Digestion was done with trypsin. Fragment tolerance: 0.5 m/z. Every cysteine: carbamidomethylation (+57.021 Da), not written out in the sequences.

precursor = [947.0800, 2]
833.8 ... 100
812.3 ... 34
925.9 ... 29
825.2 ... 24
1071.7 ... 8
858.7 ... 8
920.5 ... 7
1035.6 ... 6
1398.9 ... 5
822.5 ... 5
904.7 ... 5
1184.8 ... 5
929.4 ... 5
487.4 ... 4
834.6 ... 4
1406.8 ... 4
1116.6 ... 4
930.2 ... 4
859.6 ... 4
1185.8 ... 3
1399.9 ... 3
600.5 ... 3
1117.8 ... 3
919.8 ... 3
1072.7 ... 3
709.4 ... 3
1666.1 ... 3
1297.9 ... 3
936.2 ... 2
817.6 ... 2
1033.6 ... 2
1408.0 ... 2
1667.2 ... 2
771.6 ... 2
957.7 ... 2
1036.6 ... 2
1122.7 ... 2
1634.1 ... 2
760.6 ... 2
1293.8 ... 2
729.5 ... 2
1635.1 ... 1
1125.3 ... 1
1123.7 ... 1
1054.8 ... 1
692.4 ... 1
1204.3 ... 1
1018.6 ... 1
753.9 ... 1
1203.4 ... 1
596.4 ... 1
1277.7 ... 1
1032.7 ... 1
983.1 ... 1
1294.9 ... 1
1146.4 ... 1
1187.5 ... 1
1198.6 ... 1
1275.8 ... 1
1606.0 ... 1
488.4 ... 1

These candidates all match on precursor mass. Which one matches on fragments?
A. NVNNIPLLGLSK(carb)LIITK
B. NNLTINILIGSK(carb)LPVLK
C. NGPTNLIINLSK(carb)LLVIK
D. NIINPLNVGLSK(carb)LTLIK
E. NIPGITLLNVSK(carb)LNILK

NIPGITLLNVSK(carb)LNILK, labeled E.

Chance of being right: 90%
Identified fragments: 833.8 (y15++), 1071.7 (y9), 858.7 (y7), 1035.6 (b10), 1398.9 (y12), 822.5 (b8), 1184.8 (y10), 487.4 (y4), 1406.8 (b13), 859.6 (y7 isotope), 1185.8 (y10 isotope), 1399.9 (y12 isotope), 600.5 (y5), 1072.7 (y9 isotope), 709.4 (b7), 1666.1 (y15), 1297.9 (y11), 1408.0 (b13 isotope), 1667.2 (y15 isotope), 771.6 (y6), 957.7 (y8), 1036.6 (b10 isotope), 1122.7 (b11), 1123.7 (b11 isotope), 488.4 (y4 isotope)